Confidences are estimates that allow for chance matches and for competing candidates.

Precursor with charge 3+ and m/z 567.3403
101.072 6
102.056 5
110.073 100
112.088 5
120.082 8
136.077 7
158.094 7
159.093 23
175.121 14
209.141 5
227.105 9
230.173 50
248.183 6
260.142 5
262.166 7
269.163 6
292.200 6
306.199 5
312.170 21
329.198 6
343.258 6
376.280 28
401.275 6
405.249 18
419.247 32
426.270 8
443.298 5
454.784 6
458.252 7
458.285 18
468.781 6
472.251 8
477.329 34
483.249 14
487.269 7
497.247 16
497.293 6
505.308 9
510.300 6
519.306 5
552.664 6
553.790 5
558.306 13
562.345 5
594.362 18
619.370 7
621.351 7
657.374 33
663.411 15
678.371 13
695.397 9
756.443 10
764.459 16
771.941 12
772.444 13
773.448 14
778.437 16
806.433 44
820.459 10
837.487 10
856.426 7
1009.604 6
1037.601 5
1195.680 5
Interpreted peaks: {"y1": 376.280, "y2": 477.329, "y3": 663.411, "y4": 764.459, "b2": 443.298, "b4++": 306.199, "b6": 837.487, "b6++": 419.247, "b7++": 468.781, "b8": 1037.601, "b8++": 519.306, "b2-NH3": 426.270, "b3-NH3++": 262.166, "b4-NH3": 594.362, "b6-NH3": 820.459, "b8-H2O++": 510.300, "a8": 1009.604, "imm(E)": 102.056, "imm(R-NH3)": 112.088, "imm(W)": 159.093, "whole tag": 230.173}
Best hit: (+229.16)-GRPAPEVTWTK(+229.16)
Conf.: very high
Modified residues: a TMT 6/10/11-plex tag on the N-terminus and a TMT 6/10/11-plex tag on K11; Formula: C72[13C]8H128N18[15N]2O20; Calculated mass: 1698.9823 Da; Intensity explained: 35%; Bond coverage: 7 of 10; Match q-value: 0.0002

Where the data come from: Sample details: organism: Mus musculus; material: skin; treatment: vehicle (propylene glycol, ethanol, water); time: 1 week; fraction: 4. The protease used was trypsin. Instrument used: Q Exactive. Fragmentation used: HCD.